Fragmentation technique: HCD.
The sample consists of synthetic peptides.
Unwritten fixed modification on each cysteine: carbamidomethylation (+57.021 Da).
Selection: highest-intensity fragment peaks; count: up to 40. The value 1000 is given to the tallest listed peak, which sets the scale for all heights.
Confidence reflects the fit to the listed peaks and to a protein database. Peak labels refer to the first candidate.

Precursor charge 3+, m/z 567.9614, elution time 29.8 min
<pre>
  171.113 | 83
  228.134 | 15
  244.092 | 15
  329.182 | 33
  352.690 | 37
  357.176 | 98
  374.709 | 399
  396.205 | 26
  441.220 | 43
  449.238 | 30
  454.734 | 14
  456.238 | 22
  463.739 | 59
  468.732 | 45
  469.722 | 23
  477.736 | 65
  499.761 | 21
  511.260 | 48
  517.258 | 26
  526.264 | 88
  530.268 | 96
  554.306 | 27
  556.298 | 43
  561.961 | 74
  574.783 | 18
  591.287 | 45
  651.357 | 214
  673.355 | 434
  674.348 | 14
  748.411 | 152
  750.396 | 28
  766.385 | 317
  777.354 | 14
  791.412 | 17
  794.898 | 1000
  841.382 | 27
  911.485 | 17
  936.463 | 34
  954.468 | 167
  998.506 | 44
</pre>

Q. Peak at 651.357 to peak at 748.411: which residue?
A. A residue mass of 97.053, that of proline (P), matches the observed gap of 97.054.

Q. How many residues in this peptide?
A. It contains 15 residues.

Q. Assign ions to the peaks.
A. y3 +HER at 441.220 | y4 +L at 554.306 | y5 +P at 651.357 | y6 +P at 748.411 | y6^2 at 374.709 | y7^2 +Y at 456.238 | y8 +S at 998.506 | y8^2 at 499.761 | y9^2 +I at 556.298 | y11^2 +PH at 673.355 | y13^2 +GE at 766.385 | y13^3 at 511.260 | y14^2 +G at 794.898 | y14^3 at 530.268 | b2 +IG at 171.113 | b3 +G at 228.134 | b4 +E at 357.176 | b6 +PH at 591.287 | b7^2 +I at 352.690 | b8 +S at 791.412 | b8^2 at 396.205 | b9 +Y at 954.468 | b9^2 at 477.736 | b10^2 +P at 526.264 | b9-18 at 936.463 | b9-18^2 at 468.732 | b10-18^2 at 517.258 | a4 at 329.182 | p-18^3 at 561.961 | int(GGE) at 244.092

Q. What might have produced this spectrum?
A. IGGEPHISYPPLHER
Chance of being right: 99%